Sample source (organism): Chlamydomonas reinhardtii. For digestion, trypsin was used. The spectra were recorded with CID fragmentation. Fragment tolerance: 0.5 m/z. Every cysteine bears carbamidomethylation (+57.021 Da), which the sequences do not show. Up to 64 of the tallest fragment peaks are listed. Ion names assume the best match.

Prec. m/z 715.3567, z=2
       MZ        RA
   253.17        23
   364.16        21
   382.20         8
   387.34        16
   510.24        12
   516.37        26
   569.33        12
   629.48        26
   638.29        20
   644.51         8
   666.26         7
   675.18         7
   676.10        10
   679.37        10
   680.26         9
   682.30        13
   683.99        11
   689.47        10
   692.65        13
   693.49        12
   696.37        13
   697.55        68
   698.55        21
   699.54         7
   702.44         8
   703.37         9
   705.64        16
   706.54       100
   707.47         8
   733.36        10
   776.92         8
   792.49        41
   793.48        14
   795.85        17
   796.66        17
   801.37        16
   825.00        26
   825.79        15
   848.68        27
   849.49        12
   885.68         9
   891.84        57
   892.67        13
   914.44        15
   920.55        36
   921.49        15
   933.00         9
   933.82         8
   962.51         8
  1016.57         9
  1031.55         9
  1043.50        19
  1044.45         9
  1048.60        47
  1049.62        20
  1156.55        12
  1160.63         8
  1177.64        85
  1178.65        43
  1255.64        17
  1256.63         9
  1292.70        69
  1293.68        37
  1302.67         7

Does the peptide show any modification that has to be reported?
No, none.

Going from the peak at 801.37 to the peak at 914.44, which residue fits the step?
Delta = 113.07; match: leucine or isoleucine (L/I) (residue mass 113.08).

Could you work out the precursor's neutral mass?
1428.699 Da, which is the difference m/z − 1.00728 multiplied by 2.

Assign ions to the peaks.
253.17  b2
364.16  b3-H2O
382.20  b3
387.34  y3
510.24  b4
516.37  y4
629.48  y5
638.29  b5
706.54  parent-H2O++
792.49  y6
793.48  y6 isotope
801.37  b6
914.44  b7
920.55  y7
921.49  y7 isotope
1031.55  y8-NH3
1043.50  b8
1044.45  b8 isotope
1048.60  y8
1049.62  y8 isotope
1156.55  b9
1160.63  y9-NH3
1177.64  y9
1178.65  y9 isotope
1255.64  b10
1256.63  b10 isotope
1292.70  y10
1293.68  y10 isotope

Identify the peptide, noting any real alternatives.
HDEQQYLELVR
Estimated confidence: very strong

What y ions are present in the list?
y3, y4, y5, y6, y7, y8, y9 and y10.

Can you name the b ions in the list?
b2, b3, b4, b5, b6, b7, b8, b9 and b10.

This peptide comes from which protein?
Bifunctional dihydrofolate reductase-thymidylate synthase (CHLRE_17g715900v5, A0A2K3CPY4), residues 240 to 250.